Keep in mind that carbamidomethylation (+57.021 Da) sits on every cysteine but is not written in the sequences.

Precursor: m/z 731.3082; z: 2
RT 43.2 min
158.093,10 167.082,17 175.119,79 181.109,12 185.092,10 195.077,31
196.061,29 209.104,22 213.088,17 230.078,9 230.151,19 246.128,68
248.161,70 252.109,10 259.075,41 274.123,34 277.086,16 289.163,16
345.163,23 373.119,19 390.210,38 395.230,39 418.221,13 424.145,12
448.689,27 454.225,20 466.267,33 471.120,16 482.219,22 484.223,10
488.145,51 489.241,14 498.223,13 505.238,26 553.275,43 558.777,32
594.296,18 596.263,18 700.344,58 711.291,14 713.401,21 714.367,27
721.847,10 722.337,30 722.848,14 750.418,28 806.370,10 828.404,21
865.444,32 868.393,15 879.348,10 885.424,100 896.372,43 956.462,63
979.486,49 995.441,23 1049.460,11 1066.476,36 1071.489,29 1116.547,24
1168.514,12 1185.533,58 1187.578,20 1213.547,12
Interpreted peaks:
158.093	y1-NH3
175.119	y1
213.088	b2-CH4SO
259.075	b2-H2O
277.086	b2
289.163	y2
373.119	b3-H2O
390.210	y3
488.145	b4-H2O
553.275	y4
700.344	y5
828.404	y6
868.393	y7-NH3
885.424	y7
956.462	y8
1071.489	y9
1168.514	y10-NH3
1185.533	y10
Peptide: EM[Oxidation]NDAGQFYTNR [0.99]
Formula: C60H88N18O23S; Monoisotopic mass: 1460.5990 Da; Bonds covered: 10 of 11; Neutral mass: 1460.602 Da; Order not shown by the fragments: E1-M2

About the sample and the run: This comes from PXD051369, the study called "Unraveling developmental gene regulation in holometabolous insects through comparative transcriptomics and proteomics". Sample species: Bombyx mori. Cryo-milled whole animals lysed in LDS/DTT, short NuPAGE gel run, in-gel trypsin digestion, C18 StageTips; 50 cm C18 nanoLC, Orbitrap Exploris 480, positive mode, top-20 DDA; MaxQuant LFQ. Sample conditions: material: whole animal; time: pupa, day 3 post-pupation; stage: pupa. Digestion enzyme: trypsin. Mass spectrometer: Orbitrap Exploris 480. Fragmentation method: HCD.